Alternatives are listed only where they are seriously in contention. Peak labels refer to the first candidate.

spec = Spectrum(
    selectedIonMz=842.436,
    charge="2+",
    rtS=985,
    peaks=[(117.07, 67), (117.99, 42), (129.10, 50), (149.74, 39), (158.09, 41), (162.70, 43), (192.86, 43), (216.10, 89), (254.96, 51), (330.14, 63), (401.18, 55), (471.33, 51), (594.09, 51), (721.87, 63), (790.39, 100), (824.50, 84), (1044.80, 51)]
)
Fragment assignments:
| m/z | ion |
|---|---|
| 471.33 | y4+ |
| 824.50 | y7+ |
| 216.10 | b2+ |
| 330.14 | b3+ |
| 401.18 | b4+ |
| 129.10 | y1-H2O+ |
| 117.07 | a1+ |
Rank 1: (cam)-SANAETQTPQQPVKK
Confidence in the match: 0.35
Measured neutral mass: 1682.857 Da

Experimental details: The sample was taken from Escherichia coli. The protease here was trypsin. Instrument: Q Exactive, HCD.